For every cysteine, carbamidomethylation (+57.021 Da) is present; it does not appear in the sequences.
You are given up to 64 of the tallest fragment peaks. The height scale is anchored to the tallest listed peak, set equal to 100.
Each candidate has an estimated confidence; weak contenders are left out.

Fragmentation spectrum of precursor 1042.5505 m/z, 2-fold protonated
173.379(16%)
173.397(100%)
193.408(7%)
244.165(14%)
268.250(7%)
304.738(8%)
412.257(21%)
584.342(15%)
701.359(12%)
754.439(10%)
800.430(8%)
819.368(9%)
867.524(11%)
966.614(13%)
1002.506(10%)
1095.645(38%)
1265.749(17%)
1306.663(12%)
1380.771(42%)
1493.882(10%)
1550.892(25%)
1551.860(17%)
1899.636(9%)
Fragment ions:
y2 244.165
y4 412.257
y6 584.342
y8 754.439
b8 819.368
y9 867.524
y10 966.614
y11 1095.645
y13 1265.749
y14 1380.771
y15 1493.882
y16 1550.892
Putative peptide: AEVSM[Oxidation]GLDGIEVLAVTAPAPK
Confidence: 99%
PTMs: oxidation on M5; Calculated mass: 2083.0871 Da; Intensity explained: 52%; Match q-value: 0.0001; Protein: Uncharacterized protein (FEAC_02540, A0A0D8FYU5); Residues: 49-69

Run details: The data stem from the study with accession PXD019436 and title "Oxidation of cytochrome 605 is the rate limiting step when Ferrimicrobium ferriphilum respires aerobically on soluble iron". The sample was obtained from Ferrimicrobium acidiphilum DSM 19497. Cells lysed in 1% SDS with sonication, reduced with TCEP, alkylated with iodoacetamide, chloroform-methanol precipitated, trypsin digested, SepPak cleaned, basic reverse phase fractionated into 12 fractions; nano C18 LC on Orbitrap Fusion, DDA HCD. Sample conditions: run type: fraction series; strain: DSM 19497; material: cells; fraction: basic reverse phase fraction 10. Digestion was done with trypsin. Mass spectrometer: Orbitrap Fusion. Fragmentation method: HCD.